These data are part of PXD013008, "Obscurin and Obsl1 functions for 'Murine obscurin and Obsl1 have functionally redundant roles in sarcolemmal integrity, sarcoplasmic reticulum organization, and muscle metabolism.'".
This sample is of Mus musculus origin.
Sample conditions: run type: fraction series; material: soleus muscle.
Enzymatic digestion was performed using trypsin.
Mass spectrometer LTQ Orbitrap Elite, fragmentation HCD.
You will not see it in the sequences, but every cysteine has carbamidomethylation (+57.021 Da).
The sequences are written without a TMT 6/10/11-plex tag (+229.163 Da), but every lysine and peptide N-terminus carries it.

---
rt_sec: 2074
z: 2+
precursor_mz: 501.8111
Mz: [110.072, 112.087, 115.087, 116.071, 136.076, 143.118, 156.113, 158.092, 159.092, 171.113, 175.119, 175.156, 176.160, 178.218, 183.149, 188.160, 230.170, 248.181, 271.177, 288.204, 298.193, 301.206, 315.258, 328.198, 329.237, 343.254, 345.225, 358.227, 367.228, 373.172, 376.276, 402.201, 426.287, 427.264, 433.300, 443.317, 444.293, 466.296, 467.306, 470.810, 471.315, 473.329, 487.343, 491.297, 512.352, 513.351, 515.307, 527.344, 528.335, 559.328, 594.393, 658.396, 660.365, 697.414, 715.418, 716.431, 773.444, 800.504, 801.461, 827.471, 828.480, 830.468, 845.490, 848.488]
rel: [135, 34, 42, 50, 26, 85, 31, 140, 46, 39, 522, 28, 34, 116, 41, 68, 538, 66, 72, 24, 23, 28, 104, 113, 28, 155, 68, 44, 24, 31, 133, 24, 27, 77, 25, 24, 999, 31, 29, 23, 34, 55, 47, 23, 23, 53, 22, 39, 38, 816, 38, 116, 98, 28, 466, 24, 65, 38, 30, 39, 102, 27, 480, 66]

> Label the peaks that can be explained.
[(175.119, "y1 +R"), (288.204, "y2 +I"), (345.225, "y3 +G"), (660.365, "y6 +TDV"), (343.254, "b1 +L"), (559.328, "b3 +TD"), (658.396, "b4 +V"), (715.418, "b5 +G"), (158.092, "y1-NH3"), (271.177, "y2-NH3"), (328.198, "y3-NH3"), (427.264, "y4-NH3"), (426.287, "b2-H2O"), (697.414, "b5-H2O"), (315.258, "a1"), (143.118, "int(GI-CO)"), (171.113, "int(GI)"), (373.172, "int(TDVG)"), (112.087, "imm. R-NH3"), (230.170, "intact tag")]

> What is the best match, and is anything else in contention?
LTDVGIR, confident